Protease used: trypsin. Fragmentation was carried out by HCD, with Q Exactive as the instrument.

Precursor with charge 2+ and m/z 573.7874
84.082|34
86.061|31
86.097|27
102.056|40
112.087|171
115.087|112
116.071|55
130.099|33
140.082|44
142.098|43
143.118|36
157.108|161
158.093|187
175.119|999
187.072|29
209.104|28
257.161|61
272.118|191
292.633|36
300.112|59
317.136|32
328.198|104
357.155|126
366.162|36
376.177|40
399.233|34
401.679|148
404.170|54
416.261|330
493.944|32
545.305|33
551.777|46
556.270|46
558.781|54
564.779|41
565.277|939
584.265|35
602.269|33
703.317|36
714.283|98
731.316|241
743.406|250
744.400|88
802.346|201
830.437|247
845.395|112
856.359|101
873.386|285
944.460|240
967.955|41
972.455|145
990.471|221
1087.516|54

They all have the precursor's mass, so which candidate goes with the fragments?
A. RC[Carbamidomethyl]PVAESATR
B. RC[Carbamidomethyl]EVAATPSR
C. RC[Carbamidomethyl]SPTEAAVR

C; RC[Carbamidomethyl]SPTEAAVR.

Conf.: confident
Peaks accounted for: 102.06 [imm(E)]; 112.09 [imm(R-NH3)]; 157.11 [y1-H2O]; 158.09 [y1-NH3]; 175.12 [y1]; 257.16 [y2-NH3]; 292.63 [b5-H2O^2]; 300.11 [b2-NH3]; 317.14 [b2]; 328.20 [y3-NH3]; 357.16 [b6-H2O^2]; 366.16 [b6^2]; 376.18 [a3]; 399.23 [y4-NH3]; 401.68 [b7^2]; 404.17 [b3]; 416.26 [y4]; 545.31 [y5]; 564.78 [parent-H2O^2]; 565.28 [parent-NH3^2]; 584.27 [b5-H2O]; 602.27 [b5]; 703.32 [a6]; 714.28 [b6-NH3]; 731.32 [b6]; 743.41 [y7]; 802.35 [b7]; 830.44 [y8]; 845.40 [a8]; 856.36 [b8-NH3]; 873.39 [b8]; 944.46 [a9]; 972.46 [b9]; 990.47 [y9]